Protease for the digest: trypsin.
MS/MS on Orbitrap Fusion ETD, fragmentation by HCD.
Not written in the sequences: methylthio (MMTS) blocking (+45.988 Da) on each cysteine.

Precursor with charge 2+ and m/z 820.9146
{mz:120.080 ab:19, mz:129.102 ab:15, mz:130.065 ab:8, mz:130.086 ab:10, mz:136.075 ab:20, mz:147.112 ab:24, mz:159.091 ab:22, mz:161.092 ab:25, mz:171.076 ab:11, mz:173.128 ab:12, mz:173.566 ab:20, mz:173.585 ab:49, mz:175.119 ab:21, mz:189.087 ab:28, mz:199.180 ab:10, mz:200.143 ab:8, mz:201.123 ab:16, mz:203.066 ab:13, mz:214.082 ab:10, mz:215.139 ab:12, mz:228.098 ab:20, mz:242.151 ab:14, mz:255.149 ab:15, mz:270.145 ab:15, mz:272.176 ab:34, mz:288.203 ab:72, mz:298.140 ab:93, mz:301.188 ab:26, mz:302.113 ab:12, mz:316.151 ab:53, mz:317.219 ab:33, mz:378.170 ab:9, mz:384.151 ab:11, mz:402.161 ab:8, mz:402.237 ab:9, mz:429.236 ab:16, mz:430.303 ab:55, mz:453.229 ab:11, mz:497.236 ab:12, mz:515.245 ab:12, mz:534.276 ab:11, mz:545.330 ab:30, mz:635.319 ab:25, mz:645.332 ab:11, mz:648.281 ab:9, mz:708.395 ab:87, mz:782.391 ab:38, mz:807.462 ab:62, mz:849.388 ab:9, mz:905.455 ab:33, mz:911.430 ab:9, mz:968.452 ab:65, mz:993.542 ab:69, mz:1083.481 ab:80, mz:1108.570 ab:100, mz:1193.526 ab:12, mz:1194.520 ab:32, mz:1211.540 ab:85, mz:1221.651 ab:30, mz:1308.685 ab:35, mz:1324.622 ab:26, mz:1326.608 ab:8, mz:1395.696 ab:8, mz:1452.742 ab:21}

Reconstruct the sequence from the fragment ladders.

The precursor ion (m/z 820.9146, charge 2+) has a neutral mass of 1639.815 Da.

Stepping through the y ions from the C-terminus, beginning from water plus a proton (19.018):
y1 147.112: +128.094 = K
y3 317.219: +170.107 = perhaps A + V, or G + L/I (order unknown)
y4 430.303: +113.084 = L/I
y5 545.330: +115.027 = D
y6 708.395: +163.065 = Y
y7 807.462: +99.067 = V
y8 993.542: +186.080 = W
y9 1108.570: +115.028 = D
y10 1221.651: +113.081 = L/I
y11 1308.685: +87.034 = S
y13 1452.742: +144.057 = perhaps G + S (order unknown)
From the end of the y ladder to the whole peptide (MH+): 188.08 = perhaps G + M, or S + T (order unknown)

In the b series, reading runs from the N-terminus and begins at a proton (1.007):
b2 189.087: +188.080 = perhaps G + M, or S + T (order unknown)
b(n) 648.281: +459.194 = an unresolved gap
b(n) 1324.622: +676.341 = an unresolved gap
From the last b ion to the whole peptide (MH+, less water): 298.19 = an unresolved gap

What the steps support is <188.080><144.057>SLDWVYDL<170.107>K; they leave the rest open. L stands for leucine or isoleucine, which have the same mass.

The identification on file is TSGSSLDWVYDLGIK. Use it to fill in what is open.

188.080 = TS (calculated 188.080)
144.057 = GS (calculated 144.053)
170.107 = GI (calculated 170.106)
The whole peptide comes to 1639.809 Da, against 1639.815 measured.

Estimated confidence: firm, 99%
Peak labels:
| m/z | ion |
|---|---|
| 129.102 | y1-H2O |
| 130.086 | y1-NH3 |
| 136.075 | immonium Y |
| 147.112 | y1 |
| 159.091 | immonium W |
| 161.092 | a2 |
| 171.076 | b2-H2O |
| 173.128 | int SL-CO |
| 189.087 | b2 |
| 201.123 | int SL |
| 228.098 | b3-H2O |
| 302.113 | int DW |
| 317.219 | y3 |
| 402.161 | b5-H2O |
| 430.303 | y4 |
| 515.245 | b6-H2O |
| 545.330 | y5 |
| 648.281 | b7 |
| 708.395 | y6 |
| 807.462 | y7 |
| 993.542 | y8 |
| 1108.570 | y9 |
| 1221.651 | y10 |
| 1308.685 | y11 |
| 1324.622 | b12 |
| 1452.742 | y13 |
Apparently also in the isolation window: DSLLQDGEFTMDLR, 2+, precursor 820.39. Ions: y1 175.119, b2 203.066, y2 288.203, b3 316.151, b4 429.236, y5 635.319, y6 782.391, y7 911.430, y8 968.452, y9 1083.481, y10 1211.540